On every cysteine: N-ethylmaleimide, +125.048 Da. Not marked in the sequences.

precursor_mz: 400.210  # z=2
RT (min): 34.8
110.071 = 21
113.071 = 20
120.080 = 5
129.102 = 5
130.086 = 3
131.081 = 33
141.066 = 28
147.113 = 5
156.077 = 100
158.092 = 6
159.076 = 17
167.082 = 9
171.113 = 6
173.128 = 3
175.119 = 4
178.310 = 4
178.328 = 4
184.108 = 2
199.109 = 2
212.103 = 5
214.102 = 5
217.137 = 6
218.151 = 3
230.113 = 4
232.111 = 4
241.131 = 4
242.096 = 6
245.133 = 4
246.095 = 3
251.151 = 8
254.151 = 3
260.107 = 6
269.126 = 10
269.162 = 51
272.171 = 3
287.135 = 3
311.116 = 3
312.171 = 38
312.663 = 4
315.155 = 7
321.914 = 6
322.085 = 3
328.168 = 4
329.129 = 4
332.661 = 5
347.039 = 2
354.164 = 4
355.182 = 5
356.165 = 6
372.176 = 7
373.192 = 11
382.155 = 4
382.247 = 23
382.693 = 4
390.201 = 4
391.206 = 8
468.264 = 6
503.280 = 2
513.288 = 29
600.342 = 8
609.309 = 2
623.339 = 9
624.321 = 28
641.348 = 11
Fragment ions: Imm-H (110.071); a2 (131.081); b2-H2O (141.066); y1 (156.077); b2 (159.076); internal TQ-H2O (212.103); internal MI-CO (217.137); internal TQ (230.113); internal QM-CO (232.111); internal MI (245.133); y2-H2O (251.151); internal QM (260.107); b3-H2O (269.126); y2 (269.162); b3 (287.135); y5-NH3(2+) (312.663); internal QMI (373.192); y3 (382.247); prec-H2O(2+) (391.206); y4 (513.288); y5-NH3 (624.321); y5 (641.348)
Leading candidate: GTQMILH
Assignment confidence: 98%
Other contenders: n/a
Chemical formula: C34H58N10O10S | Share of listed intensity explained: 64% | Cleavages seen: 5 of 6 | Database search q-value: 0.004 | Measured neutral mass: 798.405 Da | Cleavage: one end was not made by the enzyme

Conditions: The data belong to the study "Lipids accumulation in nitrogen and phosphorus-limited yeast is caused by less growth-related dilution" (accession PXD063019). Organisms in this study: Yarrowia lipolytica and Rhodotorula toruloides. Sample details: strain: IFO0880; material: cells; method: label-free data-dependent acquisition, Orbitrap Fusion Lumos. The digestion used trypsin. Spectra were acquired by HCD fragmentation.